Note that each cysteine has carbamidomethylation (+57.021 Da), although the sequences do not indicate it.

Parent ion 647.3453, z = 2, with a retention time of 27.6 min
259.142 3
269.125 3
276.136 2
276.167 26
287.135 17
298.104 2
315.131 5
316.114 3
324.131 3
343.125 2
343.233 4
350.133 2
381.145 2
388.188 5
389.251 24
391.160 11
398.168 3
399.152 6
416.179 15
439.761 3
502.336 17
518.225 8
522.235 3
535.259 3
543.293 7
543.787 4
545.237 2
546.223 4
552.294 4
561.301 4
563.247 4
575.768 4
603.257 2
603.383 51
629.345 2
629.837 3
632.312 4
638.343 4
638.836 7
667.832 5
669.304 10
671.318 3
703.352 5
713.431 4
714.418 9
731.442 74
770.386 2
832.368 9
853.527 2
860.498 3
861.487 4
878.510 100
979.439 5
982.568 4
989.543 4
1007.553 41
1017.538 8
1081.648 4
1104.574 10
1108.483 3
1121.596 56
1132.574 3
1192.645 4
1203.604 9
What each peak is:
276.167  y2
389.251  y3
502.336  y4
603.383  y5
731.442  y6
878.510  y7
439.761  y7++
1007.553  y8
1121.596  y9
561.301  y9++
287.135  b3
416.179  b4
563.247  b5
713.431  y6-H2O
714.418  y6-NH3
860.498  y7-H2O
861.487  y7-NH3
989.543  y8-H2O
1104.574  y9-NH3
552.294  y9-H2O++
269.125  b3-H2O
398.168  b4-H2O
399.152  b4-NH3
545.237  b5-H2O
546.223  b5-NH3
259.142  a3
638.343  p-H2O++
638.836  p-NH3++
276.136  internal FQ
315.131  internal ANE
391.160  internal NEF
ID: TANEFQTLLTR, probability 0.99
Modifications: none | Chemical formula: C56H92N16O19 | Monoisotopic mass: 1292.6725 Da | Bonds covered: 8 of 10 | Protein: O-methyltransferase family protein (MXAN_2296, Q1DA06) | Location: 308-318 | Organism: Myxococcus xanthus
Probable second peptide in the scan: AHDYALVHQDIAAVVEASRPVPVK [z=4] - b3 324.131, y3 343.233, b6 671.318, b7 770.386, y8 853.527, y9 982.568

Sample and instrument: Organism of origin: Myxococcus xanthus DK 1622. Experimental condition: strain: DK1622 background; material: cells. Digestion protease: trypsin. Fragmentation: HCD; instrument: Orbitrap Exploris 480.